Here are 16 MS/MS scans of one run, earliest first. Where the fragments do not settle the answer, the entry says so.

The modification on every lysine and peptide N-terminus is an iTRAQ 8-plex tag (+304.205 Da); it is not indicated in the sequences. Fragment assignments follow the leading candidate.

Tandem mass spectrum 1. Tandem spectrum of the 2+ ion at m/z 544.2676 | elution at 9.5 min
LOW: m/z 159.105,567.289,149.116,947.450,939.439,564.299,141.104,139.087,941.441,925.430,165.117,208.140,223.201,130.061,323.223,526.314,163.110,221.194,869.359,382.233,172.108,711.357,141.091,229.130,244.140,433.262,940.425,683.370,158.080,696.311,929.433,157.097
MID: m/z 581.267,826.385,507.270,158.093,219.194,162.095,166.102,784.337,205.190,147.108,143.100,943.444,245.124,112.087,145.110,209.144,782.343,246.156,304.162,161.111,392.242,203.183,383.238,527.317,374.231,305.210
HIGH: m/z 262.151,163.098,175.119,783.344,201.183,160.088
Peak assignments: 175.119 [y1]; 262.151 [y2]; 581.267 [y5]; 392.242 [b1]; 507.270 [b2]; 564.299 [b3]; 711.357 [b4]; 826.385 [b5]; 158.093 [y1-NH3]; 244.140 [y2-H2O]; 245.124 [y2-NH3]; 683.370 [a4]; 112.087 [imm(R-NH3)]; 305.210 [intact tag]
Proposed peptide: SDGFDSR
Match confidence: 0.85
Matched intensity: 39%
Neutral mass: 1086.521 Da
Residues whose order the peaks leave open: none

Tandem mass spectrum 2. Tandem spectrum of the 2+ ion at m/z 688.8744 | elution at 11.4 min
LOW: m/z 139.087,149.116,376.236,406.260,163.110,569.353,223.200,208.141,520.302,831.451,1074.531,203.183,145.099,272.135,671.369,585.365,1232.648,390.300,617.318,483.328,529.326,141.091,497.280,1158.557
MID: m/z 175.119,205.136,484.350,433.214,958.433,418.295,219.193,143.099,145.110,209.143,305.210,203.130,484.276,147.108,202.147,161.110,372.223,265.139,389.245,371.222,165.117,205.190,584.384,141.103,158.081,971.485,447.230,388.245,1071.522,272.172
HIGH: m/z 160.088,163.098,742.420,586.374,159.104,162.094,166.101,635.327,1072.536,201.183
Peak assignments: none
Proposed peptide: no reliable match
Neutral mass: 1375.734 Da

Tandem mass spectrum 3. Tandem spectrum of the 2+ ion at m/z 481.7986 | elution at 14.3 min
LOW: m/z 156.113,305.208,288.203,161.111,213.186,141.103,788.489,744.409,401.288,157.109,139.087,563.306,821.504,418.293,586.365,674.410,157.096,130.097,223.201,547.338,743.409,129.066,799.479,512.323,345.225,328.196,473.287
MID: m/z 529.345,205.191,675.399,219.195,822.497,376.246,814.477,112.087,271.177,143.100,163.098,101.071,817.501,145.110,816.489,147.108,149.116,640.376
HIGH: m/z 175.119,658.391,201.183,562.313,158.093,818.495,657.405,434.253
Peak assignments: none
Proposed peptide: unknown
Neutral mass: 961.583 Da

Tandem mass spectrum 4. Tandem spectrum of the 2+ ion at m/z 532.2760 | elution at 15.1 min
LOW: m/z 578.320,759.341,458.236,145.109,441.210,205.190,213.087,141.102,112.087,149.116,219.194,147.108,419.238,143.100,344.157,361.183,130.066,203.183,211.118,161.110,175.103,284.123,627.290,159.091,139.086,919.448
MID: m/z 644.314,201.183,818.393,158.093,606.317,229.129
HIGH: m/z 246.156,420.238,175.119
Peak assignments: none
Proposed peptide: unassigned
Neutral mass: 1062.537 Da

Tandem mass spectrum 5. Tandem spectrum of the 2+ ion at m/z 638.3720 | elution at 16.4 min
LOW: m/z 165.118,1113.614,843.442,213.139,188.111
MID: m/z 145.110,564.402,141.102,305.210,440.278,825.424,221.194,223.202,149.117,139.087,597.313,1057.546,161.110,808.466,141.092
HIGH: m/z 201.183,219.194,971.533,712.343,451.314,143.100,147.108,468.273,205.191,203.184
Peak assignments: none
Proposed peptide: none found
Neutral mass: 1274.729 Da

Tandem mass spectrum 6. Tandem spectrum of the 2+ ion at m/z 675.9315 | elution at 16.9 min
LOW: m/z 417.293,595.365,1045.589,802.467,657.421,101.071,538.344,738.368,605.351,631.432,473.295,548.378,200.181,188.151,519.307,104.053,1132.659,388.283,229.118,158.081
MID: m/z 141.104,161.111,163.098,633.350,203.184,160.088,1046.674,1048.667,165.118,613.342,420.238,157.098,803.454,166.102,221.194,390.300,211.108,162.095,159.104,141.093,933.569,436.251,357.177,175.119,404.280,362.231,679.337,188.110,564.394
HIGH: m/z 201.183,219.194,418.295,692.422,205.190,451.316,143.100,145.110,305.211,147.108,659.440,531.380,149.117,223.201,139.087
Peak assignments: 451.316 [y1]; 538.344 [y2]; 595.365 [y3]; 692.422 [y4]; 933.569 [y6]; 418.295 [b1]; 531.380 [b2]; 659.440 [b3]; 802.467 [y5-H2O]; 803.454 [y5-NH3]; 390.300 [a1]; 631.432 [a3]; 101.071 [imm(Q)]; 305.211 [intact tag]
Proposed peptide: LIQPGSK
Match confidence: 0.85
Matched intensity: 27%
Protein match: Switch-associated protein 70 (A0A3Q1EYH4)
Location: 546-552
Taxon: Acanthochromis polyacanthus
Neutral mass: 1349.848 Da
Residues whose order the peaks leave open: none

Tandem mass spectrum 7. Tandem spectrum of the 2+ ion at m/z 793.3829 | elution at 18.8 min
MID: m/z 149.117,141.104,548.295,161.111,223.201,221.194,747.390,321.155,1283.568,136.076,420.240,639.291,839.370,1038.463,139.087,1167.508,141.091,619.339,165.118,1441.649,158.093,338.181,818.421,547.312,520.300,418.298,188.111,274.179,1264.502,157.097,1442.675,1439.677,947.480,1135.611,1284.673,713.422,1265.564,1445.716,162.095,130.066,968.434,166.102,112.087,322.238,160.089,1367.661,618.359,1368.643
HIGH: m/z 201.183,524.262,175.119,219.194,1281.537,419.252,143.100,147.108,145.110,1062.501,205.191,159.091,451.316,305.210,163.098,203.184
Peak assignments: none
Proposed peptide: unidentified
Neutral mass: 1584.751 Da

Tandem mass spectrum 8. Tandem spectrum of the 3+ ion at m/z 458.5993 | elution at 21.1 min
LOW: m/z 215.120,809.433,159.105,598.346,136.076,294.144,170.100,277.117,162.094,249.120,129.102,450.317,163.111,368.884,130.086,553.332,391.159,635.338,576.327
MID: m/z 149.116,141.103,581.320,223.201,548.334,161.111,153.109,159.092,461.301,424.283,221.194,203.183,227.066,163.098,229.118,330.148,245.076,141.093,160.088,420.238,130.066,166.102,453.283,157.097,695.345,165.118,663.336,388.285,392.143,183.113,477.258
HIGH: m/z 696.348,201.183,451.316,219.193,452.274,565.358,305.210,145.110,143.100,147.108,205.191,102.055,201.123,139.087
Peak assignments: none
Proposed peptide: no reliable match
Neutral mass: 1372.776 Da

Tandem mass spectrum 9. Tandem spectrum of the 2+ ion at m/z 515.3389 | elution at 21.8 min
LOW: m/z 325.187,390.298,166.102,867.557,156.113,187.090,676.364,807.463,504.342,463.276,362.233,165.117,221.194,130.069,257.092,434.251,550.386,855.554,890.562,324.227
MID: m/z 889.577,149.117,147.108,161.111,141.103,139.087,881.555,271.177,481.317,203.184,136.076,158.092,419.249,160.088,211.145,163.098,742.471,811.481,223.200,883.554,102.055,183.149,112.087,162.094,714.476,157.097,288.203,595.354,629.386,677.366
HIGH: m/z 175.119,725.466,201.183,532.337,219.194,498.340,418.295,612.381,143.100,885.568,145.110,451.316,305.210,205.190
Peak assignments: none
Proposed peptide: not identified
Neutral mass: 1028.663 Da

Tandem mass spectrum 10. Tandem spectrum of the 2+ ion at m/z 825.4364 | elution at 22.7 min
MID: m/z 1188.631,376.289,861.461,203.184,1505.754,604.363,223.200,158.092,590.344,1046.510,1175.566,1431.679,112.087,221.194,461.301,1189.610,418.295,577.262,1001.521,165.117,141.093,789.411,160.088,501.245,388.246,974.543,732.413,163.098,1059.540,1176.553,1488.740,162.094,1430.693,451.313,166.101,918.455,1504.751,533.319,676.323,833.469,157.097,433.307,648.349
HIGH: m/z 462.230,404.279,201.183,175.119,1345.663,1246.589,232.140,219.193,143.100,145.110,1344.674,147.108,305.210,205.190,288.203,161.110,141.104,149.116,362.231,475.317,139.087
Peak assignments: none
Proposed peptide: no peptide assigned
Neutral mass: 1648.858 Da

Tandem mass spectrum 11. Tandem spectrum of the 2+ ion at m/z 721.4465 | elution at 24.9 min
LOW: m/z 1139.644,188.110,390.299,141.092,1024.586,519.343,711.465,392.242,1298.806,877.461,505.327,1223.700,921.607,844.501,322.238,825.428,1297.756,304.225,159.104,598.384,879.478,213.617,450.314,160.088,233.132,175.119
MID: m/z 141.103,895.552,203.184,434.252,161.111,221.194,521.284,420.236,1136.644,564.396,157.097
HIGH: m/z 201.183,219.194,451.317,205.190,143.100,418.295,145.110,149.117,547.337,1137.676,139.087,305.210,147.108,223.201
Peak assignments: 451.317 [y1]; 564.396 [y2]; 711.465 [y3]; 895.552 [y5]; 1024.586 [y6]; 418.295 [b1]; 547.337 [b2]; 390.299 [a1]; 519.343 [a2]; 305.210 [intact tag]
Proposed peptide: LEPSFIK
Match confidence: 0.50
Neutral mass: 1440.878 Da

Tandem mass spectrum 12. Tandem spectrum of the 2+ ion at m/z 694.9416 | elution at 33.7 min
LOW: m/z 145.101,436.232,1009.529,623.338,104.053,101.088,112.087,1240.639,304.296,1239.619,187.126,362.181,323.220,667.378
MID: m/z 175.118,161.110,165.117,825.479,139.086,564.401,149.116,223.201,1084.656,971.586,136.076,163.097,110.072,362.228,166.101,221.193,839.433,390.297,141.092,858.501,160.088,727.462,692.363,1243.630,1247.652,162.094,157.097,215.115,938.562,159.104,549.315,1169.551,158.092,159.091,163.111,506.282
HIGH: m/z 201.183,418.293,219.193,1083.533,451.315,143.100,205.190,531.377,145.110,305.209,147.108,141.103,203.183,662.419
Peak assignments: none
Proposed peptide: no reliable match
Neutral mass: 1387.869 Da

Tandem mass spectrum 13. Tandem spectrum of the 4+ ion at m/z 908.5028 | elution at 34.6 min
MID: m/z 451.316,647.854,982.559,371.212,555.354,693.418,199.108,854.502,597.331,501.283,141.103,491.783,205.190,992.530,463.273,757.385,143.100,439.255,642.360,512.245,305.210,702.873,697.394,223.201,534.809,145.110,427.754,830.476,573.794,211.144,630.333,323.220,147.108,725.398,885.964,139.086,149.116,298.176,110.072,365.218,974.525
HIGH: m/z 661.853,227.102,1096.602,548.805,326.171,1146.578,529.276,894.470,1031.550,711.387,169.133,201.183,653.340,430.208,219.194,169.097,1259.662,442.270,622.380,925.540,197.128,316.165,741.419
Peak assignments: none
Proposed peptide: not identified
Neutral mass: 3629.982 Da

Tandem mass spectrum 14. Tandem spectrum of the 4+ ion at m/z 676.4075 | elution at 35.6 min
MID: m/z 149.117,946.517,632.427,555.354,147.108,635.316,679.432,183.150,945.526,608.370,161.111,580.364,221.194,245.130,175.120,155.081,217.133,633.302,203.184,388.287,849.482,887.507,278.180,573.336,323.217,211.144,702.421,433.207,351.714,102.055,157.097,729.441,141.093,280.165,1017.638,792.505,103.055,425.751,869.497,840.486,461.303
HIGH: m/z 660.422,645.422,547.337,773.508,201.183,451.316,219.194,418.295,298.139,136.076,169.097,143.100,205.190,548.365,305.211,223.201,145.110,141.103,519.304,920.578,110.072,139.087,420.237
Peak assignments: none
Proposed peptide: none found
Neutral mass: 2701.601 Da

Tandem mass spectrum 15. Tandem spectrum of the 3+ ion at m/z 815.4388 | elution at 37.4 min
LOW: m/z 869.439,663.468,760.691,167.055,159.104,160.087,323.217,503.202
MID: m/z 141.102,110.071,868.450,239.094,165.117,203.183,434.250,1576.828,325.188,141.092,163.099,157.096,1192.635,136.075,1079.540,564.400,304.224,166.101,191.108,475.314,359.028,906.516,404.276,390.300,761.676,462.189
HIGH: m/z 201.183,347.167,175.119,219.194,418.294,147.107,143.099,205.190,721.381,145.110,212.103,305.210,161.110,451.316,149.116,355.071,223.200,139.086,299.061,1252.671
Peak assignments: none
Proposed peptide: no confident match
Neutral mass: 2443.295 Da

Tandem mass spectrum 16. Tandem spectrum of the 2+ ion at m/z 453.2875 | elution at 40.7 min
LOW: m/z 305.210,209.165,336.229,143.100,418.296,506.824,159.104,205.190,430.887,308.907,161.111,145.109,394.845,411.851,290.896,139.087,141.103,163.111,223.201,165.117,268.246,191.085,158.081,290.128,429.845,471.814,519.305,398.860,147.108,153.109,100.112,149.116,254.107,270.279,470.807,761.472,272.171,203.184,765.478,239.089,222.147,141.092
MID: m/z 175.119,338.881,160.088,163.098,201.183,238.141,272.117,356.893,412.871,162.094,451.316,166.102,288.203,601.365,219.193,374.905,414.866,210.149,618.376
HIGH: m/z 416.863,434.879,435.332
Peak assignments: none
Proposed peptide: no reliable match
Neutral mass: 904.560 Da

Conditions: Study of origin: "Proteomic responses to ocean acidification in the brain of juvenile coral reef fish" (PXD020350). Sample from Acanthochromis polyacanthus. Sample details: material: whole brain; time: juvenile, 5 weeks old; extract: protein, tryptic peptides, SCX fractionated; mixed channels: control and elevated CO2 (short-term, long-term, inter-generational) for sensitive and tolerant parental phenotypes. The protease used was trypsin. Acquisition instrument: Q Exactive HF.